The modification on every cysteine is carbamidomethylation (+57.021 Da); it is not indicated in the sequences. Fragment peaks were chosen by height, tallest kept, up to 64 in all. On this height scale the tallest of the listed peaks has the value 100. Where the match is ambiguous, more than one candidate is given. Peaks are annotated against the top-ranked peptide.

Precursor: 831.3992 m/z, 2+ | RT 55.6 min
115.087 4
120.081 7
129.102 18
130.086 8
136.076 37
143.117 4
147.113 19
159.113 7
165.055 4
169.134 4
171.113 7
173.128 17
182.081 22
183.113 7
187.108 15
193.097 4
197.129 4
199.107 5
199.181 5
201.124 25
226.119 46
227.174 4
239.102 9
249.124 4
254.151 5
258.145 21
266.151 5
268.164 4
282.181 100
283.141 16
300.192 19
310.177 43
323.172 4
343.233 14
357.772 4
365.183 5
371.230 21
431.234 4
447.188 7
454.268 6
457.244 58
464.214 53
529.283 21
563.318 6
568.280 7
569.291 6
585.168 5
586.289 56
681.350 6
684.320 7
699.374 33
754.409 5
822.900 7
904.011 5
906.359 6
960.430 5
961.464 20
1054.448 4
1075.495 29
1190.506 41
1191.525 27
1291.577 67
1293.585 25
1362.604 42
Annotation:
mz,ion
147.113,y1 +K
310.177,y2 +Y
457.244,y3 +F
586.289,y4 +E
699.374,y5 +L
961.464,y7 +MM
1075.495,y8 +N
1291.577,y10 +TD
1362.604,y11 +A
201.124,b2 +LS
300.192,b3 +V
371.230,b4 +A
129.102,y1-H2O
130.086,y1-NH3
568.280,y4-H2O
183.113,b2-H2O
282.181,b3-H2O
454.268,b5-H2O
569.291,b6-H2O
684.320,b7-NH3
173.128,a2
343.233,a4
143.117,VA-CO internal
159.113,SV-CO internal
171.113,VA internal
187.108,SV internal
258.145,SVA internal
120.081,imm. F
136.076,imm. Y
Best match: LSVATDNMMLEFYK
How sure: 99%
Modified residues: none
Error: -0.1 ppm
Intensity explained: 65%
Bond coverage: 10 of 13
Protein: Rho GTPase-activating protein 44 (ARHGAP44, Q17R89)
Species: Homo sapiens
Precursor neutral mass: 1660.784 Da

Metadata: The biological source of the sample is Homo sapiens. Ions fragmented via HCD.